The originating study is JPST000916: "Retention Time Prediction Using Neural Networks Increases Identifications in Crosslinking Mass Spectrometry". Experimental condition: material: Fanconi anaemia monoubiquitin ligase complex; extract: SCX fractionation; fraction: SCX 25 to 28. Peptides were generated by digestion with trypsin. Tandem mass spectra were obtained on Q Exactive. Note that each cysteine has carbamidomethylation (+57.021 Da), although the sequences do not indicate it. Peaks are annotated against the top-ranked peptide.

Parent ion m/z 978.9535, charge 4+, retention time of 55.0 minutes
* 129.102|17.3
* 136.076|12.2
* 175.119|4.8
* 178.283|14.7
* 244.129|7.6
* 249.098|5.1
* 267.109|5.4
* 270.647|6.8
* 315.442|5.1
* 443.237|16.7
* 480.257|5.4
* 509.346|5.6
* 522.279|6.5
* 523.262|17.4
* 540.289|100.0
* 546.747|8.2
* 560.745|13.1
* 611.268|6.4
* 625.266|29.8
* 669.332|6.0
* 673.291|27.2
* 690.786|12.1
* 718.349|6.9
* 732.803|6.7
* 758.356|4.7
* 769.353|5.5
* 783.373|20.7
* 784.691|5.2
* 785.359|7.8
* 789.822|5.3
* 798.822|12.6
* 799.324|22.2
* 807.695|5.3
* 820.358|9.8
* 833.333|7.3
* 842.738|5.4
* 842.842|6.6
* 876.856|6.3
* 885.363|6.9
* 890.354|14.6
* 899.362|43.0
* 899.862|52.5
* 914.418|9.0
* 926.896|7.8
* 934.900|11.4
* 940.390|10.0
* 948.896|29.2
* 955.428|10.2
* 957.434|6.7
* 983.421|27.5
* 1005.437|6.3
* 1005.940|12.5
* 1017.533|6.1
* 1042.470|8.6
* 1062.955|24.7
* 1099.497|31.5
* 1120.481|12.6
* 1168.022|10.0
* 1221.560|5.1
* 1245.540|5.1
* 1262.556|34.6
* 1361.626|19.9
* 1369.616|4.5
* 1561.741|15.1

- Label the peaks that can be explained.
  - 136.076: Y immonium
- 175.119: y1
- 244.129: internal DK
- 249.098: internal HE-H2O
- 267.109: internal HE
- 270.647: y5^2+
- 443.237: y4
- 523.262: y5-NH3
- 540.289: y5
- 560.745: b9^2+
- 625.266: b10^2+
- 669.332: y6
- 673.291: b6
- 690.786: b11^2+
- 732.803: b12-NH3^2+
- 783.373: y7
- 784.691: b20^3+
- 789.822: b13-H2O^2+
- 798.822: b13^2+
- 799.324: b13^2+ M+1
- 820.358: b7
- 833.333: b14-H2O^2+
- 890.354: b15-H2O^2+
- 899.362: b15^2+
- 899.862: b15^2+ M+1
- 914.418: y8
- 940.390: b16-NH3^2+
- 948.896: b16^2+
- 955.428: a8
- 983.421: b8
- 1005.437: b17^2+
- 1005.940: b17^2+ M+1
- 1042.470: y9
- 1062.955: b18^2+
- 1099.497: y10
- 1120.481: b9
- 1168.022: b20-NH3^2+
- 1245.540: y11-NH3
- 1262.556: y11
- 1361.626: y12
- 1561.741: y14

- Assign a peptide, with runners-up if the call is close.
  TREGNDFYHEMTDSNVIDKVSLVYGQMNEPPGNR [very high, 99%]

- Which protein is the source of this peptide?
  ATP synthase subunit beta (atpD, P0ABB6), residues 184 to 217.

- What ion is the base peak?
  m/z 540.289 = y5; the last 5 residues (PPGNR), charge 1+.

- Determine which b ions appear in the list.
  b6, b7, b8, b9, b10, b11, b13, b15, b16, b17, b18 and b20.